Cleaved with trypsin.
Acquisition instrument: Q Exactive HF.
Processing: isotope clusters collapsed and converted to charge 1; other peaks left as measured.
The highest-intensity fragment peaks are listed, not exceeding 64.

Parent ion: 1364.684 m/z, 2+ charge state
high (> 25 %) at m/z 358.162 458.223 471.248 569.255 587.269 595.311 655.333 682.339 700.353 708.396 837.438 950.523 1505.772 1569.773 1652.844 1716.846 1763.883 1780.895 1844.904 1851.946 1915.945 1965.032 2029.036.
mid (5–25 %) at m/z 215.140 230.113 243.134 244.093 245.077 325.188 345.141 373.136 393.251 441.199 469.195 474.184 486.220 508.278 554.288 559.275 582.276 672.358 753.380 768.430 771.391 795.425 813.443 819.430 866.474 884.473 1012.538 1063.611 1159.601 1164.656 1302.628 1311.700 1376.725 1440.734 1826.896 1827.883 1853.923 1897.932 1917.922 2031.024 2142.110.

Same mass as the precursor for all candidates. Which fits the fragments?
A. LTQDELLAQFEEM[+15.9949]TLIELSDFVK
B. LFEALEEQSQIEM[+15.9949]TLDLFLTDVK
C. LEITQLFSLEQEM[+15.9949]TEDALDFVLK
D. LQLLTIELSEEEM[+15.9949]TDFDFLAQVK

Option A, LTQDELLAQFEEM[+15.9949]TLIELSDFVK. Matched b and y ions stand at 24 for A, 5 for B, 1 for C and 0 for D.

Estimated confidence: 99%
Labelled peaks:
| m/z | ion |
|---|---|
| 215.140 | b2 |
| 230.113 | int TQ |
| 243.134 | int EL |
| 244.093 | int QD |
| 245.077 | int DE |
| 325.188 | b3-18 |
| 345.141 | int TQD |
| 358.162 | int DEL |
| 373.136 | int QDE |
| 393.251 | y3 |
| 441.199 | b4-17 |
| 458.223 | b4 |
| 471.248 | int DELL |
| 474.184 | int TQDE |
| 486.220 | int QDEL |
| 508.278 | y4 |
| 559.275 | a5 |
| 569.255 | b5-18 |
| 587.269 | b5 |
| 595.311 | y5 |
| 672.358 | a6 |
| 682.339 | b6-18 |
| 700.353 | b6 |
| 708.396 | y6 |
| 795.425 | b7-18 |
| 813.443 | b7 |
| 819.430 | y7-18 |
| 837.438 | y7 |
| 884.473 | b8 |
| 950.523 | y8 |
| 1012.538 | b9 |
| 1063.611 | y9 |
| 1159.601 | b10 |
| 1164.656 | y10 |
| 1311.700 | y11 |
| 1440.734 | y12 |
| 1505.772 | y13-64 |
| 1569.773 | y13 |
| 1652.844 | y14-64 |
| 1716.846 | y14 |
| 1826.896 | y15-18 |
| 1827.883 | y15-17 |
| 1844.904 | y15 |
| 1851.946 | y16-64 |
| 1897.932 | y16-18 |
| 1915.945 | y16 |
| 1965.032 | y17-64 |
| 2029.036 | y17 |
| 2142.110 | y18 |